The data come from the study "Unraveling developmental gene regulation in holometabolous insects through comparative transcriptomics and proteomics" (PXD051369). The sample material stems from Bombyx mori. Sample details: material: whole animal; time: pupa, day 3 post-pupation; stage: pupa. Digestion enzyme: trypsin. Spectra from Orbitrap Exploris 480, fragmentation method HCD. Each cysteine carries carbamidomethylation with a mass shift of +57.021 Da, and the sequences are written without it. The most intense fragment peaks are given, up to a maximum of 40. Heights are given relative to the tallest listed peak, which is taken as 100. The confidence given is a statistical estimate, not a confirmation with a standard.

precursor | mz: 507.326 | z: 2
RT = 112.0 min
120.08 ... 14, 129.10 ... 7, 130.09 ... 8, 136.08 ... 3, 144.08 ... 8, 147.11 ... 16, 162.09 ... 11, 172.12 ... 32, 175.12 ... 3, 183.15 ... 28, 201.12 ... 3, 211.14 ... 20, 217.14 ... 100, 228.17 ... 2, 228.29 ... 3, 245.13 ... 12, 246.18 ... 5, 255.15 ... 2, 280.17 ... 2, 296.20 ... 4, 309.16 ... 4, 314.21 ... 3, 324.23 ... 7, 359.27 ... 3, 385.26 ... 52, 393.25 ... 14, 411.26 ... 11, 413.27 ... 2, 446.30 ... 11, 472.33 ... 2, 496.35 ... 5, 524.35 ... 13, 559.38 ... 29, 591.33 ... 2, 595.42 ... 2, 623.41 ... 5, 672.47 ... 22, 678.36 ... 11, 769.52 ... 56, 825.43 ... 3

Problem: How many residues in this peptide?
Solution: Number of residues: 9.

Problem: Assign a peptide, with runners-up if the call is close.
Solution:
* MLPLLSLVK | 99%

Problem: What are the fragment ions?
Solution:
mz,ion
129.10,y1-H2O+
130.09,y1-NH3+
147.11,y1+
183.15,internal LP-CO
201.12,internal LS
211.14,internal LP
217.14,a2+
228.17,y2-H2O+
245.13,b2+
246.18,y2+
296.20,internal LLS-H2O
314.21,internal LLS
324.23,internal LPL
359.27,y3+
385.26,y7++
411.26,internal PLLS
413.27,internal LSLV
524.35,internal PLLSL
559.38,y5+
623.41,internal PLLSLV
672.47,y6+
769.52,y7+